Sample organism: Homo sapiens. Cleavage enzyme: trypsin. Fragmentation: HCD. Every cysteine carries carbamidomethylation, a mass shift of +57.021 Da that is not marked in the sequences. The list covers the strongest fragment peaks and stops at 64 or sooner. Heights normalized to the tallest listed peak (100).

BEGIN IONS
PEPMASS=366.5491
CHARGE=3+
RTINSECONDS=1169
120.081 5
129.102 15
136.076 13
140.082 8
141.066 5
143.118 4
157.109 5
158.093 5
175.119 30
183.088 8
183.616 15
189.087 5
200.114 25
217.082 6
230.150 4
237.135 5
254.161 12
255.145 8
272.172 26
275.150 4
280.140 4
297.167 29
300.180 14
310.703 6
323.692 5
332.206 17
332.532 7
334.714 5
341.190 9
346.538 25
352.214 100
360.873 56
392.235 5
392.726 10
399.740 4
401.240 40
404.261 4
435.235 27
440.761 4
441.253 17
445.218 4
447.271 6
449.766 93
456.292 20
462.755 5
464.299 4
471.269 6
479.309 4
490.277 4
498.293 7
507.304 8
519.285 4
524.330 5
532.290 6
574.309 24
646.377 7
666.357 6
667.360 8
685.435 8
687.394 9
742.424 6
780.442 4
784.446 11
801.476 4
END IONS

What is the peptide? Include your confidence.
[Carbamyl]-RPPLRYPR (99%)

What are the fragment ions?
y1 175.12 | y2 272.17 | y3 435.24 | y6 801.48 | y6++ 401.24 | y7++ 449.77 | y7+++ 300.18 | b1 200.11 | b2 297.17 | b4 507.30 | b5++ 332.21 | y1-H2O 157.11 | y1-NH3 158.09 | y2-H2O 254.16 | y2-NH3 255.15 | y4-NH3 574.31 | y5-NH3 687.39 | y6-NH3 784.45 | y6-NH3++ 392.73 | y7-NH3++ 441.25 | b2-NH3 280.14 | b2-H2O++ 140.08 | b4-NH3 490.28 | b5-NH3 646.38 | b5-NH3++ 323.69 | a4 479.31 | precursor-NH3+++ 360.87 | internal PPLR 464.30 | imm Y 136.08